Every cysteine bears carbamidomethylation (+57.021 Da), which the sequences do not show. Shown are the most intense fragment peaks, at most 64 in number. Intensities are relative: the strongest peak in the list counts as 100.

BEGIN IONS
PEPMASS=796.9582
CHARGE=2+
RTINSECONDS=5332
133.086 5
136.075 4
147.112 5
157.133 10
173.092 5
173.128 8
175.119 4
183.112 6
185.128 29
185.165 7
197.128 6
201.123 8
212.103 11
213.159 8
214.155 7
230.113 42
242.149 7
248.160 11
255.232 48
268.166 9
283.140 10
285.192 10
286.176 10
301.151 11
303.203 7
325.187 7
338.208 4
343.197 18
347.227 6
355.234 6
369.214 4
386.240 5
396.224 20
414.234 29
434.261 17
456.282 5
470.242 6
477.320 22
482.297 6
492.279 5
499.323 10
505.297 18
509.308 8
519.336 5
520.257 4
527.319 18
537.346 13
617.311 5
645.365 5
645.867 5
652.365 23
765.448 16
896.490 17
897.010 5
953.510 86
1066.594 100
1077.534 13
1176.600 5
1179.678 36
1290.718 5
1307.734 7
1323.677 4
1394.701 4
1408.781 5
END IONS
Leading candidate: LATQIIGMLFASVTK (prob. 0.99)
Calculated mass: 1591.9008 Da
Explained intensity: 77%
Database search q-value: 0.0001
Protein: Ubiquitin carboxyl-terminal hydrolase puf (puf, Q9VC56)
Location: 2855-2869
Precursor neutral mass: 1591.902 Da
Peak labels:
147.112: y1
157.133: a2
173.092: internal AT
173.128: internal VT-CO
183.112: internal VT-H2O
185.128: b2
201.123: internal VT
212.103: internal TQ-H2O
214.155: internal QI-CO
230.113: internal TQ
242.149: internal QI
248.160: y2
268.166: b3-H2O
283.140: internal ATQ-H2O
286.176: b3
301.151: internal ATQ
325.187: internal TQI-H2O
343.197: internal TQI
347.227: y3
355.234: internal QII
386.240: a4
396.224: b4-H2O
414.234: b4
434.261: y4
456.282: internal TQII
499.323: a5
505.297: y5
509.308: b5-H2O
527.319: b5
645.365: y12-H2O++
645.867: y12-H2O++ M+1
652.365: y6
765.448: y7
896.490: y8
953.510: y9
1066.594: y10
1179.678: y11
1290.718: y12-NH3
1307.734: y12
1408.781: y13

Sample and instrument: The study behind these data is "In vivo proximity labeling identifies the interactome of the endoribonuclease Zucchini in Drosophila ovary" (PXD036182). Material from Drosophila melanogaster was analysed. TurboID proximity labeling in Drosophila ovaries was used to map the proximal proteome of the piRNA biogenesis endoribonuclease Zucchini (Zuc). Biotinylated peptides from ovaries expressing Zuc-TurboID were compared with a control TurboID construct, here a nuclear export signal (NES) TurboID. The sample: material: ovary; genotype: transgenic Zucchini-TurboID; treatment: bait: Zucchini-TurboID; extract: streptavidin-enriched biotinylated peptides. The proteins underwent trypsin digestion. Fragmentation by HCD; spectra measured on Orbitrap Eclipse.